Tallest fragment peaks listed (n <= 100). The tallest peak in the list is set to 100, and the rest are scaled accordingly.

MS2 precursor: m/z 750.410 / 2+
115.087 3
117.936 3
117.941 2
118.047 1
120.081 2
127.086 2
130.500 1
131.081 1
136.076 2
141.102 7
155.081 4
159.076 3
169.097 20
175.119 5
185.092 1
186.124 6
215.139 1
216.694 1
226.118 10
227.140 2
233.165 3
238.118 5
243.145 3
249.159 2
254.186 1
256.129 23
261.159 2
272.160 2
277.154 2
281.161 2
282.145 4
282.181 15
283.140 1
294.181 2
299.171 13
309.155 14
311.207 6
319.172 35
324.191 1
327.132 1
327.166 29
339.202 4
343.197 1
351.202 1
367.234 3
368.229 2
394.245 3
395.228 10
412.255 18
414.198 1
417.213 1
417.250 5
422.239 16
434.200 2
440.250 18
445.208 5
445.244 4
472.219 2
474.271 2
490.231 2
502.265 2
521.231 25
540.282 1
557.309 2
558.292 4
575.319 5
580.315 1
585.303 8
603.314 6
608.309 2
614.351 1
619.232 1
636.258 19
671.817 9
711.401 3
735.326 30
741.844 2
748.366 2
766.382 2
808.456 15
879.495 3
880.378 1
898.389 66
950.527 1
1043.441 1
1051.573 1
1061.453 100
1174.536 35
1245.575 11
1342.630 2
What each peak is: 120.081 (imm. F) | 233.165 (a2) | 243.145 (b2-H2O) | 261.159 (b2) | 440.250 (y8^2) | 603.314 (b6-H2O) | 614.351 (y5) | 711.401 (y6) | 808.456 (y7) | 879.495 (y8) | 950.527 (y9) | 1051.573 (y10)
Proposed sequence: LFSTTAAPPPQIEK (prob. 90%)
Modifications: none; Theoretical neutral mass: 1498.8031 Da; Bond coverage: 7 of 13; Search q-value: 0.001; Residues the ladder does not order: L1-F2, S3-T4, P10-K14
Apparently also in the isolation window: TGPALYYVDSDGSR [z=2] - 159.076 (b2) | 175.119 (y1) | 256.129 (b3) | 319.172 (y3) | 327.166 (b4) | 434.200 (y4) | 521.231 (y5) | 636.258 (y6) | 735.326 (y7) | 898.389 (y8) | 1061.453 (y9) | 1174.536 (y10) | 1245.575 (y11) | 1342.630 (y12)

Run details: This sample is of Phaffia rhodozyma origin. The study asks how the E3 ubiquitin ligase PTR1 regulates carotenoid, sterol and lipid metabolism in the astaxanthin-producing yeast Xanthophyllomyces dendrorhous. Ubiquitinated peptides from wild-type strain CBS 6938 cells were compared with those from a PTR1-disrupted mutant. Sample conditions: strain: CBS 6938; material: cells; time: 12 h culture; extract: K-ε-GG ubiquitin remnant peptide enrichment. Proteins were proteolysed with trypsin. Mass spectrometer Q Exactive HF-X, fragmentation HCD.